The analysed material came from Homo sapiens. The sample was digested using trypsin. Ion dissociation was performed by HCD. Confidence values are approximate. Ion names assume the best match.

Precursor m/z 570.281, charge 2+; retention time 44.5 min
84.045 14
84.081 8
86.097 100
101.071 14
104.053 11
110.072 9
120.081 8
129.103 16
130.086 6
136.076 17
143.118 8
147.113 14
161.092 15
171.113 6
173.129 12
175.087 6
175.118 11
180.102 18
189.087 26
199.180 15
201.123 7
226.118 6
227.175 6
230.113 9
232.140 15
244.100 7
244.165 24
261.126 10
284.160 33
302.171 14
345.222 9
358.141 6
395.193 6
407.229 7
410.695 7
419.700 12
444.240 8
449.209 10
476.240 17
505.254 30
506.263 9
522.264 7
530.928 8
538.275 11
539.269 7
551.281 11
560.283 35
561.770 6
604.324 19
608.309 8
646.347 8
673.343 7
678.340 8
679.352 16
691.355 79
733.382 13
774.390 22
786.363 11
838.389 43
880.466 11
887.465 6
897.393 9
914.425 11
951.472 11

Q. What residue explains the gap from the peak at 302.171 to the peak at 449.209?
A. The two peaks differ by 147.038; this matches methionine (M) with oxidation, residue mass 147.035.

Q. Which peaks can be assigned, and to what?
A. 175.118 y1; 232.140 y2; 345.222 y3; 505.254 y4; 604.324 y5; 691.355 y6; 838.389 y7; 419.700 y7++; 951.472 y8; 476.240 y8++; 189.087 b2; 302.171 b3; 449.209 b4; 673.343 y6-H2O; 774.390 y7-CH4SO; 410.695 y7-H2O++; 444.240 y8-CH4SO++; 284.160 b3-H2O; 161.092 a2; 561.770 p-NH3++; 143.118 int. LG-CO; 171.113 int. LG; 173.129 int. SL-CO; 201.123 int. SL; 261.126 int. LM[Oxidation]; 86.097 immonium L/I; 104.053 immonium M

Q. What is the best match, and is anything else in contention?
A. TSLM[Oxidation]SVC[Carbamidomethyl]LGR (confidence 99%)

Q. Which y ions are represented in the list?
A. y1, y2, y3, y4, y5, y6, y7 and y8.

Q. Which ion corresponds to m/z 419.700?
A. m/z: 419.700 | Ion: y7++ | Description: the last 7 residues (MSVCLGR), charge 2+

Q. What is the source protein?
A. E3 ubiquitin-protein ligase Topors (TOPORS, Q9NS56), residues 1031 to 1040.